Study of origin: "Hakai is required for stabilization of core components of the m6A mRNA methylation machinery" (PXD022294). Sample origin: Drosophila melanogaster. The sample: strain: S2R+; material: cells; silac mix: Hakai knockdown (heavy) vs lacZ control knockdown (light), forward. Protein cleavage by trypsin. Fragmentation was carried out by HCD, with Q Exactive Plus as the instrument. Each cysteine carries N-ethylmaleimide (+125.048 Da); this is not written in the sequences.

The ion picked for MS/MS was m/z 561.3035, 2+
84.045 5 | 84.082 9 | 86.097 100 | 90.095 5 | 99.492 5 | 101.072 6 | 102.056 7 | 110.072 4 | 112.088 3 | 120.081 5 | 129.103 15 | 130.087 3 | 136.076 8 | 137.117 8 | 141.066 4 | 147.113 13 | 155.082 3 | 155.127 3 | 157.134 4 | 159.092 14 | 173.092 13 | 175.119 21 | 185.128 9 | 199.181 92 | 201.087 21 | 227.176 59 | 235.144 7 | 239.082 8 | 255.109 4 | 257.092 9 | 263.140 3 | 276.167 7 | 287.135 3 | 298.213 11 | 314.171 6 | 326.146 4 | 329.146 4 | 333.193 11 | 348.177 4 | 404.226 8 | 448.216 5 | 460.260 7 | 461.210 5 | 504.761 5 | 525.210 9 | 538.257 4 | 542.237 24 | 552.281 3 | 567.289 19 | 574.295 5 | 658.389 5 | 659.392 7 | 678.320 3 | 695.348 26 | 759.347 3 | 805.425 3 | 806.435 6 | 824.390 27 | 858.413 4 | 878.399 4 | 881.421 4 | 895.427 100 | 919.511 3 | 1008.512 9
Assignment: LLAEQYQTR (confident, 99%)
Elemental formula: C49H80N14O16
Precursor mass error: +4.3 ppm
Intensity explained: 67%
Bonds covered: 8 of 8
Protein match: GH01188p (Dmel\CG5886, Q9VBL3)
Protein positions: 161-169
Protein's organism: Drosophila melanogaster
Assignments:
- immonium E-H2O, 84.045
- immonium L/I, 86.097
- immonium Q, 101.072
- immonium E, 102.056
- immonium R-NH3, 112.088
- immonium Y, 136.076
- int. LA-CO, 157.134
- y1, 175.119
- int. LA, 185.128
- a2, 199.181
- b2, 227.176
- y2, 276.167
- b3, 298.213
- int. AEQ, 329.146
- y5++, 348.177
- y3, 404.226
- y7++, 448.216
- y8++, 504.761
- y4, 567.289
- y5-NH3, 678.320
- y5, 695.348
- y6, 824.390
- y7-NH3, 878.399
- y7, 895.427
- y8, 1008.512
Apparently also in the isolation window: AEIM[Oxidation]LQQAAK (2+, m/z 559.80): y1 147.113, b2 201.087, b3 314.171, b4 461.210, b5 574.295, y6 658.389, y7 805.425